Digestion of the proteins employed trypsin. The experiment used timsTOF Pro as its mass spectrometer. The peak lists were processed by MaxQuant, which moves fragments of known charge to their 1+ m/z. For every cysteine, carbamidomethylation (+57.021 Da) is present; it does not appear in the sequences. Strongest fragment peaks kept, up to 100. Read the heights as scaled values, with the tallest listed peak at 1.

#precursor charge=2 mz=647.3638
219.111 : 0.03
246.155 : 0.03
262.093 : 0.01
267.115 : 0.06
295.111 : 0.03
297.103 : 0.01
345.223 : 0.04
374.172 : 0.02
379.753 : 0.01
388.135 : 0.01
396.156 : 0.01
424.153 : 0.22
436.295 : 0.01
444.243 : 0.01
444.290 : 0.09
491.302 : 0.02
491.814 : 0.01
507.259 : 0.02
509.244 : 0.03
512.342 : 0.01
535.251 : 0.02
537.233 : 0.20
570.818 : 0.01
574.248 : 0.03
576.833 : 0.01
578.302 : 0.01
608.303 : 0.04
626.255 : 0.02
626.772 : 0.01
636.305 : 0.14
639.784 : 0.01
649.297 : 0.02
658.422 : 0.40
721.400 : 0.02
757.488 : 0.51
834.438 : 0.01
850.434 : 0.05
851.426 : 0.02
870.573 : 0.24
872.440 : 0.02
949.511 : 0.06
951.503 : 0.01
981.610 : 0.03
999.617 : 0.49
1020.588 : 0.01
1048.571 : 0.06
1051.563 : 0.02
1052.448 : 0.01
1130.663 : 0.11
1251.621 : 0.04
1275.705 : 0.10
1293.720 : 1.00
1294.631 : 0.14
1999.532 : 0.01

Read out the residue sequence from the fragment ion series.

The precursor, m/z 647.3638 with charge state 2+, has neutral mass 1292.713 Da.

The y series is read from the C-terminus and starts from water plus a proton (19.018):
y2 246.155: +227.137 = a gap that could be A + R, or L/I + N, or Q + V
y3 345.223: +99.068 = V
y4 444.290: +99.067 = V
y ion 658.422: +214.132 = a gap that could be L/I + T
y ion 757.488: +99.066 = V
y ion 870.573: +113.085 = L/I
y ion 999.617: +129.044 = E
y ion 1130.663: +131.046 = M
Remaining mass between the last y ion and MH+: 163.06 = Y

For the b series, read from the N-terminus and start from a proton (1.007):
b2 295.111: +294.104 = a gap that could be F + M(+15.99), or M + Y
b3 424.153: +129.042 = E
b4 537.233: +113.080 = L/I
b5 636.305: +99.072 = V
b ion 850.434: +214.129 = a gap that could be L/I + T
b ion 949.511: +99.077 = V
b ion 1048.571: +99.060 = V
MH+ minus water minus the last b ion: 227.14 = a gap that could be A + R, or L/I + N, or Q + V

These singly charged ions give only part of the sequence: YMELV[214.129 Da]VV[227.137 Da]. L stands for leucine or isoleucine, which have the same mass.

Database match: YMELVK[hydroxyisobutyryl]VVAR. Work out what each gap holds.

Gap 214.129 -> K[hydroxyisobutyryl] (214.132)
Gap 227.137 -> AR (227.138)
The peptide's calculated mass is 1292.716 Da.

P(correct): 90%
Fragment ions:
y2: 246.155
a2: 267.115
b2: 295.111
y3: 345.223
int. MEL: 374.172
a3: 396.156
b3: 424.153
y4: 444.290
y8-H2O 2+: 491.302
a4: 509.244
int. VK[hydroxyisobutyryl]VV: 512.342
b4: 537.233
b5: 636.305
y5: 658.422
y6: 757.488
b6: 850.434
y7: 870.573
b7: 949.511
y8-H2O: 981.610
y8: 999.617
b8: 1048.571
y9: 1130.663
precursor: 1293.720